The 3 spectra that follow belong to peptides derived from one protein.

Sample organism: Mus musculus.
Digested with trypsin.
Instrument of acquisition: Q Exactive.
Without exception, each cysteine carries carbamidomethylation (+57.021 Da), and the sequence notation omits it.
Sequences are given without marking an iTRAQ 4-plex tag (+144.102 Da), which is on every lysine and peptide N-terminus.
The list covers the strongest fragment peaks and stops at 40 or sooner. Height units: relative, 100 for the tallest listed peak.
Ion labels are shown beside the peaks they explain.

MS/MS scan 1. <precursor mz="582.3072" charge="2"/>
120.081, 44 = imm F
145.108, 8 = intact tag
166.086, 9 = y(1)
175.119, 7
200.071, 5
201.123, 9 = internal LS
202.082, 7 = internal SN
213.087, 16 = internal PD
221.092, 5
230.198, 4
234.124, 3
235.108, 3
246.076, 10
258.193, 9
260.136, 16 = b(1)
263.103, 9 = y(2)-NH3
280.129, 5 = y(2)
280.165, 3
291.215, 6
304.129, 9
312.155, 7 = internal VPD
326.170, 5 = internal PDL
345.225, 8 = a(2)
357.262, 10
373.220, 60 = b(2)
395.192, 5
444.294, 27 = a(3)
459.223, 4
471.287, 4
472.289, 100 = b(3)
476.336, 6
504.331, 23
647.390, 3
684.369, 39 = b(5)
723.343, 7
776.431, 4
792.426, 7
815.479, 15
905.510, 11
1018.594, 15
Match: DLVPDLSNF - very high, 99%

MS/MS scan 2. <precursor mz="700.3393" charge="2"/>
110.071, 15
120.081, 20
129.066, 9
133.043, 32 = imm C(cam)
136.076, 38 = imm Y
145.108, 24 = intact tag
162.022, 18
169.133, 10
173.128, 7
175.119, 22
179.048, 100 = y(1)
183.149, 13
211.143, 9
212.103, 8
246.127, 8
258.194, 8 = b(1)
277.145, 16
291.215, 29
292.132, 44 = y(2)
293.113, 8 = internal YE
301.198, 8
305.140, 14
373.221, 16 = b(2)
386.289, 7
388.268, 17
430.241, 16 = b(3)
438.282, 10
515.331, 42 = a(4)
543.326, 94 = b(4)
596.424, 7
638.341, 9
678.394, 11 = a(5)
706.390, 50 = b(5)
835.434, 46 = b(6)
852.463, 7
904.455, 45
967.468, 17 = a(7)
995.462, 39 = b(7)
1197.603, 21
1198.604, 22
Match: LDGLYECILC - very high, 99%

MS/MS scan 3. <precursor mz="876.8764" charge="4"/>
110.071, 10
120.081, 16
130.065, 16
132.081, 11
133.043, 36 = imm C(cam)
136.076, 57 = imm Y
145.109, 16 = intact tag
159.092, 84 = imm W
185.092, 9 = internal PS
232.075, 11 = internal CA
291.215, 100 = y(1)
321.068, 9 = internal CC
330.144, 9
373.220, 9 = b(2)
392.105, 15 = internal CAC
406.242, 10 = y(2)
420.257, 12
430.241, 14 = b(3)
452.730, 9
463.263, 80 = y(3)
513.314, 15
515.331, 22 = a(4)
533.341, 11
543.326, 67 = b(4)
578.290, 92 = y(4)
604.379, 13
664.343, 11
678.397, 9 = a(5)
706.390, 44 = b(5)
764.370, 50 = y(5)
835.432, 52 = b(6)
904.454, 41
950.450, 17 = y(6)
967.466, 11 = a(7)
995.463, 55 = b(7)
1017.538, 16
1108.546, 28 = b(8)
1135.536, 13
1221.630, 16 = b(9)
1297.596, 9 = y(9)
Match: LDGLYECILCACCSTSCPSYWWN[Deamidated]GDK - very high, 99%

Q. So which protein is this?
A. Succinate dehydrogenase [ubiquinone] iron-sulfur subunit, mitochondrial (Sdhb, Q9CQA3).

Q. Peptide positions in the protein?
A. DLVPDLSNF (140-148), LDGLYECILC (182-191), LDGLYECILCACCSTSCPSYWWNGDK (182-207).

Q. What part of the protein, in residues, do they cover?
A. A total of 35 of 282 residues (12%).